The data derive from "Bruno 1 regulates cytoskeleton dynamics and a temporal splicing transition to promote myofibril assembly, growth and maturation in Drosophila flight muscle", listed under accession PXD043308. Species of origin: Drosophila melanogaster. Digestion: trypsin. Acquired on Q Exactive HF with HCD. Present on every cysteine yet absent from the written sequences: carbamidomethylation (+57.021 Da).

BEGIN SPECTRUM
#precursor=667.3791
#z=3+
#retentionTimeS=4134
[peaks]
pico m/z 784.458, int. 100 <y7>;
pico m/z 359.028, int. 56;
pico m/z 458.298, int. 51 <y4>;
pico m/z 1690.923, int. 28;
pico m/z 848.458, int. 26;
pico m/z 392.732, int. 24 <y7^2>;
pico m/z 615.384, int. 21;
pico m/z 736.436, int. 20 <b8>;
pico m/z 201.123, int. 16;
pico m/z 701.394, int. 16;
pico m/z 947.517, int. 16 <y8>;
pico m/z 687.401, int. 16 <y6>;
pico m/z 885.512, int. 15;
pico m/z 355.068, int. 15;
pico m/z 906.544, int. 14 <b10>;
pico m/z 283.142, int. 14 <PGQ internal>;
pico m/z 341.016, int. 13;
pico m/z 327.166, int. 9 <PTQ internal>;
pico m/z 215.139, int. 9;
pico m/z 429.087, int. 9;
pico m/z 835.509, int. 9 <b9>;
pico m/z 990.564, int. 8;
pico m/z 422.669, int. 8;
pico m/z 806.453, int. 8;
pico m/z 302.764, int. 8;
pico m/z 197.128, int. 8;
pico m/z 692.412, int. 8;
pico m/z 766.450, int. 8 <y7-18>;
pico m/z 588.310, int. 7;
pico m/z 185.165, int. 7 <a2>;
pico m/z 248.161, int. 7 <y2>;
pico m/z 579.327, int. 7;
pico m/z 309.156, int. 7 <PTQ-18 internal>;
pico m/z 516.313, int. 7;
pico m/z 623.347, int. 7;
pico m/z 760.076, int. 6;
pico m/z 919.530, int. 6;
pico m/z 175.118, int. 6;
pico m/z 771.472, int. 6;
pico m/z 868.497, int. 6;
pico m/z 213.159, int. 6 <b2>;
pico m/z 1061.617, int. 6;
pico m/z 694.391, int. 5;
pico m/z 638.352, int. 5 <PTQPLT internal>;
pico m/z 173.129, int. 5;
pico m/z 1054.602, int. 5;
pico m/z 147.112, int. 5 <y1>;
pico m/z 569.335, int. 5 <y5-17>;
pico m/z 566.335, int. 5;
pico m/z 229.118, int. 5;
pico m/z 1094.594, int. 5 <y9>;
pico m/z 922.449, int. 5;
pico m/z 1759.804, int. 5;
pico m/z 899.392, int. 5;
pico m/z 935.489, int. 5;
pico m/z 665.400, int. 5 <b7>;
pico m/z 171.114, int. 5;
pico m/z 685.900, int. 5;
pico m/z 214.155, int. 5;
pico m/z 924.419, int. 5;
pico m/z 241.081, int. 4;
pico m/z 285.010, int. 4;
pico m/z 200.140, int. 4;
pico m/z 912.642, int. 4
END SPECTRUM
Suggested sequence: VLGPGQLAVAFYPTQPLTK
Match confidence: high, 99%
Modifications: none; Intensity explained: 44%; Order taken from the database: V1-L2, G3-L7, T14-Q15, P16-L17